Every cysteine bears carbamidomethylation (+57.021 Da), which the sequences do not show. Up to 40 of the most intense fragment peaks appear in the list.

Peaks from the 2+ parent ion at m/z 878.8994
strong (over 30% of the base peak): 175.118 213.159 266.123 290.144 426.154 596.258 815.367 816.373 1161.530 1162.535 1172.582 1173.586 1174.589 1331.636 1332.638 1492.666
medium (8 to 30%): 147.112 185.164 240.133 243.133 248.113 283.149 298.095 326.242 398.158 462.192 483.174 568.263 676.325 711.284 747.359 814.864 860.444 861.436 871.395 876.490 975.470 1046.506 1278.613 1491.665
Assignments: 175.12 is y1 | 290.14 is y2 | 462.19 is y4 | 676.33 is y6 | 747.36 is y7 | 860.44 is y8 | 975.47 is y9 | 1046.51 is y10 | 1161.53 is y11 | 1331.64 is y13 | 1491.67 is y14 | 814.86 is y15 2+ | 266.12 is b3 | 426.15 is b4 | 483.17 is b5 | 596.26 is b6 | 711.28 is b7 | 248.11 is b3-H2O | 398.16 is a4 | 568.26 is a6 | 298.10 is int(HC) | 815.37 is y15 2+ M+1 | 1162.54 is y11 M+1 | 1332.64 is y13 M+1 | 1492.67 is y14 M+1
Top hit: AGHCGIDADIATLGDDR (99%)
Mods: only the fixed ones; Molecular formula: C70H113N23O28S; Monoisotopic mass: 1755.7846 Da; Precursor mass error: -0.2 ppm; Share of listed intensity explained: 66%; Species: Escherichia coli; Specificity: one end was not made by the enzyme; Residues whose order the peaks leave open: A1-G2, T12-L13, G14-D15

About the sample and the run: Sample species: Escherichia coli. Sample details: material: cells; medium: M9 minimal medium with glucose; extract: TCA-acetone protein extract, FASP tryptic digest; treatment: 13C-glucose labelling; dose: 5% 13C atom abundance. The peptides come from proteins digested with trypsin. These are HCD spectra acquired on Orbitrap Fusion.